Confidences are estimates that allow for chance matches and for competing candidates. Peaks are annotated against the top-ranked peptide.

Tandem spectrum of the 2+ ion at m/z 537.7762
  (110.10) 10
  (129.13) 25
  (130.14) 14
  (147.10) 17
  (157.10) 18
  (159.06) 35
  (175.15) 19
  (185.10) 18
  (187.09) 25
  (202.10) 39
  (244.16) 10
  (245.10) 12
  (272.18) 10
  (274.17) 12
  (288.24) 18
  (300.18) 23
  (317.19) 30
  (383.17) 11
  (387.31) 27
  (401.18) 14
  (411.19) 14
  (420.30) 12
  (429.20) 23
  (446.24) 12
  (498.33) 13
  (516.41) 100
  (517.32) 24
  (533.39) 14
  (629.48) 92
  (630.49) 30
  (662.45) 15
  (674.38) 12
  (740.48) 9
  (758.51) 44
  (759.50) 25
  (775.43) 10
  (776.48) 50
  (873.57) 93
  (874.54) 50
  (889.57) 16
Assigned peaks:
- 175.15: y1
- 288.24: y2
- 387.31: y3
- 516.41: y4
- 629.48: y5
- 758.51: y6
- 873.57: y7
- 202.10: b2
- 317.19: b3
- 446.24: b4
- 157.10: y1-H2O
- 498.33: y4-H2O
- 740.48: y6-H2O
- 185.10: b2-NH3
- 300.18: b3-NH3
- 429.20: b4-NH3
- 517.32: y4 iso1
- 630.49: y5 iso1
- 759.50: y6 iso1
- 874.54: y7 iso1
Peptide call: SNDEIEVLR (near certain, 99%)
Molecular formula: C44H75N13O18; Calculated monoisotopic mass: 1073.5353 Da; Precursor mass error: +2.4 ppm; Bond coverage: 7 of 8; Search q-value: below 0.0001; Protein match: Dephospho-CoA kinase, CoaE (Nmar_1780, A9A3X6); Position in protein: 107-115

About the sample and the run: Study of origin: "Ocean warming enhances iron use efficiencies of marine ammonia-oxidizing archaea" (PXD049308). This sample is of Nitrosopumilus maritimus SCM1 origin. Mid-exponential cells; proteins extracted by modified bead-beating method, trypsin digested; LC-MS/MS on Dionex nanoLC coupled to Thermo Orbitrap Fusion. Sample conditions: strain: SCM1; material: whole cells; medium: trace metal clean medium with 1 mM ammonia. Proteins were digested with trypsin. Acquired on Orbitrap Fusion. Fragment masses are of low resolution, good to about 0.5 m/z.